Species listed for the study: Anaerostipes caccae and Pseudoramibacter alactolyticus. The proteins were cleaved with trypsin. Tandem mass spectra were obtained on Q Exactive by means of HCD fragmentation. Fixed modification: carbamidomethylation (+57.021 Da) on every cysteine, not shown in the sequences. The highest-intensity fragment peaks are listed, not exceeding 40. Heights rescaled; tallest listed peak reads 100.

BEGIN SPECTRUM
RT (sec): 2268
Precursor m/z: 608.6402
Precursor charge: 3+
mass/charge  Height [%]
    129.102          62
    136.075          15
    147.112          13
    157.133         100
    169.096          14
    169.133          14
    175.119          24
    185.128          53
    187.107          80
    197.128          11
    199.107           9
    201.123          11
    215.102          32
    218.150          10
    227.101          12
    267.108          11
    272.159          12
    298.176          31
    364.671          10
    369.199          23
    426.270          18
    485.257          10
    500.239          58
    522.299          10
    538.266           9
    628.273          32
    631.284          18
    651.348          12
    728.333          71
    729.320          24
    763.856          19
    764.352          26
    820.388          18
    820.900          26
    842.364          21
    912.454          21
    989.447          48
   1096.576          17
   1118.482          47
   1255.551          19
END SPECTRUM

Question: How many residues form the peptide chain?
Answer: Number of residues: 16.

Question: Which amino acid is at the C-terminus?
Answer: Arginine, i.e. R.

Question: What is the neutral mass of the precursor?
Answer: (m/z − 1.00728) × 3 = 1822.899 Da.

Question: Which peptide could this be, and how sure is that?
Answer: AIIASLHEFNPMMGHR
Match probability: 99%

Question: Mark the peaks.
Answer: 157.13 is a2+, 175.12 is y1+, 185.13 is b2+, 201.12 is internal SL, 267.11 is internal HE, 272.16 is internal IAS, 364.67 is y6++, 369.20 is y3+, 500.24 is y4+, 628.27 is y10++, 631.28 is y5+, 728.33 is y6+, 763.86 is y13++, 764.35 is y13++ iso1, 820.39 is y14++, 842.36 is y7+, 912.45 is prec++, 989.45 is y8+, 1096.58 is b10+, 1118.48 is y9+, 1255.55 is y10+

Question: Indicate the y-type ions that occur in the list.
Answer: y1, y3, y4, y5, y6, y7, y8, y9, y10, y13 and y14.

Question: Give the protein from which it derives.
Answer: Pyruvate, phosphate dikinase (ppdK, E6MEY3, Pseudoramibacter alactolyticus), residues 660 to 675.